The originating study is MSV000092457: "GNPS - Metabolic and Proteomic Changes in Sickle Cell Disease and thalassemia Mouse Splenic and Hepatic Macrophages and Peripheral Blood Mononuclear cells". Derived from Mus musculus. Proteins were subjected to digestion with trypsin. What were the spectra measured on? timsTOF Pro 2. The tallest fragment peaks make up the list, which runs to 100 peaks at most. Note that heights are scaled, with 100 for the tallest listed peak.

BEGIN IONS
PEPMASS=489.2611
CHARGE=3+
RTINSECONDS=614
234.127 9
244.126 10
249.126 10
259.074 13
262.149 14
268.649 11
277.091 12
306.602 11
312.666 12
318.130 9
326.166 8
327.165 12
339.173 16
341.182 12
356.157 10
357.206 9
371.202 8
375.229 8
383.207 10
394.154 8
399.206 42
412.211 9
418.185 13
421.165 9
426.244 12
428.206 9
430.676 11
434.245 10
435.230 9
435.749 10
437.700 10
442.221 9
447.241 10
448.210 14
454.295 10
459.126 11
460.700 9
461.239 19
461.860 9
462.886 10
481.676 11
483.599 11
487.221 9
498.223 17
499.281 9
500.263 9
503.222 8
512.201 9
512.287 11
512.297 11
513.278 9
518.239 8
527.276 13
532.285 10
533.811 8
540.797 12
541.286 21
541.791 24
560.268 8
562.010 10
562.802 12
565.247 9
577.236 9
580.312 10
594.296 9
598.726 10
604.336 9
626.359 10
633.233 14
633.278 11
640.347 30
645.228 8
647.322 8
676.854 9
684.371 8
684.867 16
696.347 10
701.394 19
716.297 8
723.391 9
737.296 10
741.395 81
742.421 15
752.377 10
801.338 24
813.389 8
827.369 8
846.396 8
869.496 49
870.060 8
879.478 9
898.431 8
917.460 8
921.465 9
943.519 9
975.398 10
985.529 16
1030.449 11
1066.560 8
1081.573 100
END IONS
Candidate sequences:
  PSSLPDKTQLHSR (confident)
Calculated mass: 1464.7685 Da
Matched intensity: 35%
Bonds covered: 8 of 12
Source protein: Fermitin family homolog 3 (Fermt3, Q8K1B8)
Residues: 216-228
Neutral mass: 1464.761 Da
Order not shown by the fragments: S2-L4, P5-D6, S12-R13
Peak labels: a3 = 244.13, y2 = 262.15, internal LPD = 326.17, internal PDK = 341.18, y6^2 = 371.20, y3 = 399.21, y7-18^2 = 426.24, y4 = 512.30, y9-18^2 = 532.29, y9^2 = 541.29, y9^2+i = 541.79, b11-17^2 = 594.30, y5 = 640.35, y12^2 = 684.87, y6-18 = 723.39, y6 = 741.40, y7 = 869.50, y9 = 1081.57